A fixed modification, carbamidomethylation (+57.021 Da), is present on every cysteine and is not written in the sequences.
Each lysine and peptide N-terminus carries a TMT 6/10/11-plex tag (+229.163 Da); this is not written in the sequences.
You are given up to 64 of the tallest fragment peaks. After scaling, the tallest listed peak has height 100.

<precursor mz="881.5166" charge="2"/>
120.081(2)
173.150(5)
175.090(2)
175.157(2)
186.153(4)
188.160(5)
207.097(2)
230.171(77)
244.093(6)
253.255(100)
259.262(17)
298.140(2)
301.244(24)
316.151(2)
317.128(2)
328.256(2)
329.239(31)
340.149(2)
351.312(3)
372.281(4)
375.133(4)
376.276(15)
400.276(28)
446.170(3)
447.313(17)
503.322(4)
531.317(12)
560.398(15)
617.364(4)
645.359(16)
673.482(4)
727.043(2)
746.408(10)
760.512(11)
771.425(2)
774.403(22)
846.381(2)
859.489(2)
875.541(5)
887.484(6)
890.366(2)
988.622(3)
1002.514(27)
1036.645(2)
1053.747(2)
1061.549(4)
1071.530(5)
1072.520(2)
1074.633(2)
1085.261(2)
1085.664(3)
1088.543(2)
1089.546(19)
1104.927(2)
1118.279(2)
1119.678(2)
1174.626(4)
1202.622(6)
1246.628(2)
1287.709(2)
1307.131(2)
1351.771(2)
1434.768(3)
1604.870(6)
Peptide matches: {"VAMNELDSILAK": 0.99}
Modifications: only the fixed ones
Elemental formula: C72[13C]8H138N16[15N]2O23S
Mass error: +4.2 ppm
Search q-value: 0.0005
Protein: Saposin (MGAL_10B011361, A0A8B6D0W8)
Organism: Mytilus galloprovincialis
Residues the ladder does not order: none
Peak identities: 230.171 = cleaved tag, 244.093 = int. NE, 298.140 = int. LDS-H2O, 301.244 = a1, 316.151 = int. LDS, 317.128 = int. AMN, 329.239 = b1, 372.281 = a2, 375.133 = int. MNE, 376.276 = y1, 400.276 = b2, 446.170 = int. AMNE, 447.313 = y2, 503.322 = a3, 531.317 = b3, 560.398 = y3, 617.364 = a4, 645.359 = b4, 673.482 = y4, 746.408 = a5, 760.512 = y5, 774.403 = b5, 859.489 = a6, 875.541 = y6, 887.484 = b6, 988.622 = y7, 1002.514 = b7, 1061.549 = a8, 1071.530 = b8-H2O, 1072.520 = b8-NH3, 1089.546 = b8, 1202.622 = b9

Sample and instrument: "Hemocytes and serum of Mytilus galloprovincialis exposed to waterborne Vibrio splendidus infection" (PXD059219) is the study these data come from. This one is from Mytilus galloprovincialis. Experimental condition: run type: fraction series; material: hemocytes; tmt mix: 5 control and 5 Vibrio splendidus infected pools; fraction: high pH fraction 6. Protease for the digest: trypsin. MS instrument: LTQ Orbitrap Elite.